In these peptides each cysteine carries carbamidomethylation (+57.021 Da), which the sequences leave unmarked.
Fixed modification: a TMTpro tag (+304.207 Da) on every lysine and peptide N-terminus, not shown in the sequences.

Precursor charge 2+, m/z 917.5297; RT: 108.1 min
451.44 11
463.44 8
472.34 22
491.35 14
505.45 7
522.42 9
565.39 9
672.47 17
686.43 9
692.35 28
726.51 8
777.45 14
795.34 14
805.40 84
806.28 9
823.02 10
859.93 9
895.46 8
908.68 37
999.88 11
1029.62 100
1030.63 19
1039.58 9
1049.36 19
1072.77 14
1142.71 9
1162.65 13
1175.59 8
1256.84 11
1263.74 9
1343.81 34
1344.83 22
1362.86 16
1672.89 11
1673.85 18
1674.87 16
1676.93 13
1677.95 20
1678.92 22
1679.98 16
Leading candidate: WSNIPFITVPLSR
Estimated confidence: 0.99
Intensity explained: 60%
Cleavages seen: 7 of 12
From protein: Delta-1-pyrroline-5-carboxylate synthase (ALDH18A1, P54886)
Protein's organism: Homo sapiens
Measured neutral mass: 1833.045 Da
Termini: one end was not made by the enzyme
Residues the ladder does not order: P5-I7, P10-R13
Fragment matches:
463.44  a1
472.34  y4
491.35  b1
672.47  y6
692.35  b3
777.45  a4
805.40  b4
806.28  b4+i
908.68  parent-H2O^2
1029.62  y9
1030.63  y9+i
1142.71  y10
1162.65  b7
1256.84  y11
1263.74  b8
1343.81  y12
1362.86  b9

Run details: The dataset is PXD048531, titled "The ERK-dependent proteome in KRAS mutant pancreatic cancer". This sample is of Homo sapiens origin. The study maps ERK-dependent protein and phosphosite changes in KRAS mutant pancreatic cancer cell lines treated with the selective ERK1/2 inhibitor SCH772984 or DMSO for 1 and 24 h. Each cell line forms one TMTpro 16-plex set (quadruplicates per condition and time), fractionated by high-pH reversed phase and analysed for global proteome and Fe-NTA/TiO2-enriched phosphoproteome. Recorded for this sample: material: cultured cells; health: pancreatic ductal adenocarcinoma (KRAS mutant); extract: total peptides (global proteome); multiplexed conditions: SCH772984 1 uM vs vehicle (DMSO), 1 h and 24 h; fraction: 15. The protein sample was treated with trypsin for digestion. Measured on Orbitrap Fusion Lumos (CID). MS2 resolution: low (0.5 m/z tolerance).